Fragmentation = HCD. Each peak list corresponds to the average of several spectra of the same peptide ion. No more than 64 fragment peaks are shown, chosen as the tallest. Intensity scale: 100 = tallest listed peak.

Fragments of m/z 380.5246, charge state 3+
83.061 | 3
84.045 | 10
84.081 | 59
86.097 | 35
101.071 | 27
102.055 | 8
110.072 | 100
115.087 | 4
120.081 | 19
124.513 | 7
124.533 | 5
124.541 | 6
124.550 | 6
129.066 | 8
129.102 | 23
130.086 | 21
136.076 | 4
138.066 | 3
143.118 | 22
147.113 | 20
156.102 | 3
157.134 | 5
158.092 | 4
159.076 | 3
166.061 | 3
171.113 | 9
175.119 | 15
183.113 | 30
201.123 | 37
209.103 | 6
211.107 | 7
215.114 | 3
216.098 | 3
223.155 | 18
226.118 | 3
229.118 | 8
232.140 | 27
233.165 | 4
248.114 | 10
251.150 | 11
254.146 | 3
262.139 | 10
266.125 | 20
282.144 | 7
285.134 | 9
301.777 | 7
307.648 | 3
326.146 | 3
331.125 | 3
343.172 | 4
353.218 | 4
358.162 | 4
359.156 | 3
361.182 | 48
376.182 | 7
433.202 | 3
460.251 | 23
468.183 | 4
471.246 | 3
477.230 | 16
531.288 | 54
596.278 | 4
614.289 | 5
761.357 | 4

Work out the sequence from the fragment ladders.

With a charge of 3+, the precursor at m/z 380.5246 amounts to 1138.552 Da as a neutral molecule.

From the C-terminus, the y series, with water plus one proton (19.018) as its origin:
y1 147.113: +128.095 = K
y2 262.139: +115.026 = D
y3 376.182: +114.043 = N
y4 477.230: +101.048 = T
y5 614.289: +137.059 = H
y6 761.357: +147.068 = F
MH+ exceeds the last y ion by 378.20, corresponding to residues left unassigned

b ladder, read from the N-terminal end, beginning with a proton (1.007):
b(n) 129.066: +128.059 = a gap that may be Q, or A + G (this step gives no order)
b(n) 266.125: +137.059 = H

Given the precursor mass, the b ion at 266.125 and the y ion at 761.357 break bonds that are 113.08 apart: L/I

The steps fix [128.059]HLFHTNDK, where a mass stands for residues that they leave open. Leu and Ile weigh the same, so both are written L.

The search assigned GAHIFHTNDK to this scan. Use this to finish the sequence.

GA accounts for the 128.059 gap (calc. 128.059).
Whole peptide: calculated 1138.552 Da, measured 1138.552.

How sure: 99%
Peak assignments: H immonium = 110.07, K-NH3 immonium = 84.08, L/I immonium = 86.10, a2 = 101.07, y1-H2O = 129.10, y1-NH3 = 130.09, y1 = 147.11, b3 = 266.13, F immonium = 120.08, y4 = 477.23, y2 = 262.14, b3-H2O = 248.11, b2 = 129.07, y3 = 376.18, y5 = 614.29, y6 = 761.36, internal HTND = 468.18, y5-H2O = 596.28, internal TND = 331.13, y5++ = 307.65, y3-NH3 = 359.16